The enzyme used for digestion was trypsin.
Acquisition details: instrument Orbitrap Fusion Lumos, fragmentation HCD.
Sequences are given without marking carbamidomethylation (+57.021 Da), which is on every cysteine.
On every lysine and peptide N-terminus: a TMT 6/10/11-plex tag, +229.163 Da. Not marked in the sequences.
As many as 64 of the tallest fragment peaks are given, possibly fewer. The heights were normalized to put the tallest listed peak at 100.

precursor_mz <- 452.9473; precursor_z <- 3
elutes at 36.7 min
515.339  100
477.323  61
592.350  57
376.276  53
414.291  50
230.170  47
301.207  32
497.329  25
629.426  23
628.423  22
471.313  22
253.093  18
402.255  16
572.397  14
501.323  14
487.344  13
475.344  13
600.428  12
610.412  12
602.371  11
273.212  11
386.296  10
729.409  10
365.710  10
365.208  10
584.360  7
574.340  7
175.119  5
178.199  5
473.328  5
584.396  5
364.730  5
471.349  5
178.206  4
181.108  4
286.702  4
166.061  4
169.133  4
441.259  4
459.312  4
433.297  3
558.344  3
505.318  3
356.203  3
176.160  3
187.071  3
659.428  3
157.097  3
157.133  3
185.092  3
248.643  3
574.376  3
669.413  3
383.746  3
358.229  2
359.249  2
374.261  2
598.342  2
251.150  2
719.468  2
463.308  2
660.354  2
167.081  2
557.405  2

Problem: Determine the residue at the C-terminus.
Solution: Lysine, i.e. K.

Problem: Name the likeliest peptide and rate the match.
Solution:
- ALTIHDTK (prob. 99%)

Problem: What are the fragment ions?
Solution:
230.170 whole tag
251.150 int. IH
253.093 int. HD
273.212 a1
301.207 b1
356.203 y4-H2O++
359.249 y1-NH3
365.208 y4++
376.276 y1
386.296 a2
414.291 b2
459.312 y2-H2O
477.323 y2
487.344 a3
497.329 b3-H2O
515.339 b3
574.340 y3-H2O
592.350 y3
600.428 a4
610.412 b4-H2O
628.423 b4
729.409 y4

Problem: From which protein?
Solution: Ubiquitin-like modifier-activating enzyme 6 (Uba6, Q8C7R4), residues 87 to 94.

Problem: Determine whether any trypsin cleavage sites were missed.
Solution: No, none.

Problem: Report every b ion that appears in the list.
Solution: b1, b2, b3 and b4.